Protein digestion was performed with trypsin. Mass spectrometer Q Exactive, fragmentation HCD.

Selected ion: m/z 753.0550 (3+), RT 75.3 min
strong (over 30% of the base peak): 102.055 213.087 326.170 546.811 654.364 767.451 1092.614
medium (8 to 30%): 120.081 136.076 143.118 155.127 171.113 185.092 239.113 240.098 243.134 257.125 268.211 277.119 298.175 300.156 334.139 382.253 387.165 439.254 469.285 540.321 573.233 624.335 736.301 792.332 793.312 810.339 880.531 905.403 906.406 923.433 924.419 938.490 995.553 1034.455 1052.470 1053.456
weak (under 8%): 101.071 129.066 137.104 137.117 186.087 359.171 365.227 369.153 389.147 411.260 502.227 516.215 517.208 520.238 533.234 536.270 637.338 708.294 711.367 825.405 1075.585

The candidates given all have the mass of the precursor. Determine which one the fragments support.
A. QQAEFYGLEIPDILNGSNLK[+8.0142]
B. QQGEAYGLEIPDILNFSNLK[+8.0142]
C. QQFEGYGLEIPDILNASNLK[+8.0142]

(C)

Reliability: very strong
Ion assignments: 101.071 a(1), 102.055 imm. E, 120.081 imm. F, 136.076 imm. Y, 137.117 y(1)-H2O, 143.118 internal-GL-CO, 155.127 y(1), 171.113 internal-GL, 185.092 internal-PD-CO, 186.087 internal-NA, 213.087 internal-PD, 239.113 b(2)-H2O, 240.098 b(2)-NH3, 243.134 internal-LE, 257.125 b(2), 268.211 y(2), 277.119 internal-FE, 300.156 internal-GLE, 326.170 internal-IPD, 334.139 internal-FEG, 365.227 y(3)-NH3, 382.253 y(3), 387.165 b(3)-NH3, 439.254 internal-IPDI, 469.285 y(4), 533.234 b(4), 540.321 y(5), 546.811 y(10)^2, 573.233 b(5)-NH3, 624.335 internal-PDILNA, 637.338 y(6)-NH3, 654.364 y(6), 736.301 b(6)-NH3, 767.451 y(7), 792.332 b(7)-H2O, 793.312 b(7)-NH3, 810.339 b(7), 880.531 y(8), 906.406 b(8)-NH3, 923.433 b(8), 995.553 y(9), 1034.455 b(9)-H2O, 1052.470 b(9), 1075.585 y(10)-NH3, 1092.614 y(10)